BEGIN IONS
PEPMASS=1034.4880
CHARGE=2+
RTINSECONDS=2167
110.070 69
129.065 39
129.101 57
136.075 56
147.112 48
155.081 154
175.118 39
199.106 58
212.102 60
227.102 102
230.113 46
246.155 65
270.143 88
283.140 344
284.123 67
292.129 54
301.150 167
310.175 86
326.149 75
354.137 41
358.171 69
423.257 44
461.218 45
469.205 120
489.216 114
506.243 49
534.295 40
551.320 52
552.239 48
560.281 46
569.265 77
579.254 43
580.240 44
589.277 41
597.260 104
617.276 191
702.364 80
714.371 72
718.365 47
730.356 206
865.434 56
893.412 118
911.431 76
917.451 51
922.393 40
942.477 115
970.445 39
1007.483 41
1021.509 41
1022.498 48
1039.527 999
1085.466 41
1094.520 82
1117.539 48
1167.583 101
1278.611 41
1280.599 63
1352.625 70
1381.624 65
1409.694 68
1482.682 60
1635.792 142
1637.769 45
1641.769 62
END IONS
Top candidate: ATQMPEGGQGAPPMYQLYK isolated at M+1
How sure: probable
Alternative assignments: none
Molecular formula: C91H139N23O28S2 | Theoretical neutral mass: 2065.9601 Da | Intensity explained: 64% | Cleavages seen: 11 of 18 | Residues whose order the peaks leave open: A1-Q3, P5-E6, G7-Q9, G10-A11, P13-M14
Identified fragments:
129.065: internal-GA
129.101: y1-H2O+
136.075: immonium Y
147.112: y1+
155.081: b2-H2O+
199.106: internal-PE-CO
212.102: internal-TQ-H2O
227.102: internal-PE
230.113: internal-TQ
283.140: b3-H2O+
284.123: b3-NH3+
292.129: internal-YQ
301.150: b3+
310.175: y2+
423.257: y3+
469.205: internal-PEGGQ
489.216: internal-PPMY
534.295: y4-NH3+
551.320: y4+
617.276: internal-PPMYQ
714.371: y5+
730.356: internal-PPMYQL
942.477: y7+
1022.498: y8-NH3+
1039.527: y8+
1167.583: y10+
1278.611: y11-NH3+
1409.694: y13+
1635.792: y15+

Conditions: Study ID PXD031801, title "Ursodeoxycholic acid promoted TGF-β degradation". Taxonomy: Mus musculus. Sample details: strain: HEK293T; material: immunoprecipitate from cells. The proteins were cleaved with trypsin. The mass spectrometer used was Orbitrap Fusion Lumos, with HCD as the fragmentation method.